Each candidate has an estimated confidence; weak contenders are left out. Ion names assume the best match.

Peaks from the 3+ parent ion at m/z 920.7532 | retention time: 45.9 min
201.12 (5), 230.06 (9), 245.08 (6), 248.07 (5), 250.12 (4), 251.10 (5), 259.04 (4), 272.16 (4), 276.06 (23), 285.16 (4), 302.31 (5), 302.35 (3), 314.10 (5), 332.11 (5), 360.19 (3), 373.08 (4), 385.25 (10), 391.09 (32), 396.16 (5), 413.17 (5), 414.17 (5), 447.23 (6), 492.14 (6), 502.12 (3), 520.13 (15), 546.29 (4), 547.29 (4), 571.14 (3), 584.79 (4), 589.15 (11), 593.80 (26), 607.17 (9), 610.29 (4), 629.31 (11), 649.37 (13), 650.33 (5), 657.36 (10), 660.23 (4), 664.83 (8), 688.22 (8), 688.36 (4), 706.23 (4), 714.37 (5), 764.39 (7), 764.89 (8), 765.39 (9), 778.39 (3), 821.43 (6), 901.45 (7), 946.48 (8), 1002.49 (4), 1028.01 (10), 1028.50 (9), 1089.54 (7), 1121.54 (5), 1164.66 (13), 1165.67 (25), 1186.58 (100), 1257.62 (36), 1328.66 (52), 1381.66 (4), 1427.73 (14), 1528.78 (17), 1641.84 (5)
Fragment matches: {"internal TV": 201.12, "internal DE": 245.08, "a2+": 248.07, "internal YS": 251.10, "internal TVA": 272.16, "b2+": 276.06, "internal DES-H2O": 314.10, "internal DES": 332.11, "b3-H2O+": 373.08, "y3+": 385.25, "b3+": 391.09, "internal YSY-H2O": 396.16, "internal YSY": 414.17, "a4+": 492.14, "b4-H2O+": 502.12, "b4+": 520.13, "y10-H2O++": 584.79, "b5-H2O+": 589.15, "y10++": 593.80, "b5+": 607.17, "y11++": 629.31, "y5+": 649.37, "y12++": 664.83, "b6-H2O+": 688.22, "b6+": 706.23, "y13++": 714.37, "y6+": 764.39, "y14++": 764.89, "y15++": 821.43, "y7+": 901.45, "y17++": 946.48, "y8+": 1002.49, "y18++": 1028.01, "y9+": 1089.54, "y10+": 1186.58, "y11+": 1257.62, "y12+": 1328.66, "y13+": 1427.73, "y14+": 1528.78}
Proposed peptide: C[Carbamidomethyl]DDESVYSYLTVAAPSTHDTYPLR
Conf.: 99%
Not ruled out: none in contention
Modified residues: carbamidomethylation on C1; Calculated monoisotopic mass: 2759.2385 Da; Precursor mass error: -0.3 ppm; Bond coverage: 18 of 23; Organism: Giardia duodenalis; Residues the ladder does not order: C1-D2, S8-Y9, T20-Y21, P22-R24

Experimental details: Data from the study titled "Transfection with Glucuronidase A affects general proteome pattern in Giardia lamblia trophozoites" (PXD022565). The biological material was derived from Giardia duodenalis assemblage B. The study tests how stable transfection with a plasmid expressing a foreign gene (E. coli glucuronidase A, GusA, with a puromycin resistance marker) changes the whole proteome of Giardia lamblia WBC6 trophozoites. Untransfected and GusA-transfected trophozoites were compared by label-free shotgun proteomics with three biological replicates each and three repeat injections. Conditions of this sample: strain: WBC6; material: trophozoites; genotype: wild type (untransfected); medium: modified TYI-S-33. Protein cleavage by trypsin. Fragmentation: HCD; instrument: Q Exactive HF.